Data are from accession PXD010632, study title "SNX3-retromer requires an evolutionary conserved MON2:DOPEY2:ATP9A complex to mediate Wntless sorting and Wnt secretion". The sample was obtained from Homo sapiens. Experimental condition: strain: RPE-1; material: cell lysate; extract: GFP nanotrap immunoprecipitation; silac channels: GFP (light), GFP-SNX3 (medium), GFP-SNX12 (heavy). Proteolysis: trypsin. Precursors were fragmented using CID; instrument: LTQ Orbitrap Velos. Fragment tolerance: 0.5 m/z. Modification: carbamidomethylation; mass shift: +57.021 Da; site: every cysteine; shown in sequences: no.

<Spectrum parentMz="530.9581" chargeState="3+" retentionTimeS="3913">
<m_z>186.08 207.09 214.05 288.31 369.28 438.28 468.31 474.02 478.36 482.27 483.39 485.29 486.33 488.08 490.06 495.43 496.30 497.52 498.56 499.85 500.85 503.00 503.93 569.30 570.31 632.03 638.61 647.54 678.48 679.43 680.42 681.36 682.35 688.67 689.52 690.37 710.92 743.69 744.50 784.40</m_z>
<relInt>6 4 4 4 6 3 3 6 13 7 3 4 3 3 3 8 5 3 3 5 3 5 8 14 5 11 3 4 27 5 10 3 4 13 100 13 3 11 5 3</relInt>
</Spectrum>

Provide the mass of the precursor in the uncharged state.
Taking the proton mass 1.00728 off the m/z and then multiplying by 3 gives 1589.852 Da.

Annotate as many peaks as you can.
{"689.52": "y12^2+", "569.30": "y5", "632.03": "y11^2+", "680.42": "y12-H2O^2+", "482.27": "y4", "369.28": "y3", "186.08": "a2", "570.31": "y5 iso1", "214.05": "b2", "682.35": "y6"}

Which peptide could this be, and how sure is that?
NVDSNNK[Label:13C(6)15N(2)]ELSIAIR[Label:13C(6)15N(4)]
How sure: firm, 99%
Close rivals: none close

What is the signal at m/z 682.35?
What appears at m/z 682.35 is y6, namely the last 6 residues (LSIAIR), charge 1+.

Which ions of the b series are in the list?
b2.